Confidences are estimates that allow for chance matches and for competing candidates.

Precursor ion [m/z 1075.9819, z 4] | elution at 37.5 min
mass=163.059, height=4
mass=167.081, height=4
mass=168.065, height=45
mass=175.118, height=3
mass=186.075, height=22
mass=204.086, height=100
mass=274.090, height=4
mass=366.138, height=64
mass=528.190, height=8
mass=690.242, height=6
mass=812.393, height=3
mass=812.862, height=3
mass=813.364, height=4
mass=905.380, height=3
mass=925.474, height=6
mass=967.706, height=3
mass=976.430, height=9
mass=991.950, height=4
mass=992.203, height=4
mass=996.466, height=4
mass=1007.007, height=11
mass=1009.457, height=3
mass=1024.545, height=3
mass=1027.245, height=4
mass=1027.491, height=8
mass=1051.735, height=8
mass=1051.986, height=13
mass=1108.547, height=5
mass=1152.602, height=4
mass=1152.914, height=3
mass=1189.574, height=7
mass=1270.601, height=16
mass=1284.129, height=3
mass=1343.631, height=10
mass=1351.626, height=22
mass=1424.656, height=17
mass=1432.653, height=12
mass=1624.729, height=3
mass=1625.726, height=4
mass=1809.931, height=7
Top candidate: LNDTTLQVLNTWYTK carrying about 2491 Da of N-glycan of unsettled composition (90%)
Precursor neutral mass: 4299.898 Da
Explained peaks: 204.09 is HexNAc | 366.14 is HexHexNAc | 168.07 is HexNAc-2H2O | 1351.63 is Y5^2+ | 186.08 is HexNAc-H2O | 1270.60 is Y4^2+ | 1007.01 is Y1^2+ | 528.19 is Hex2HexNAc | 1809.93 is Y0 | 1189.57 is Y3^2+ | 925.47 is y7 | 1108.55 is Y2^2+ | 1152.60 is y9 | 274.09 is NeuAc-H2O | 1024.55 is y8 | 812.39 is y6

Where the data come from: Proteins were cut into peptides with trypsin. The method of fragmentation was HCD.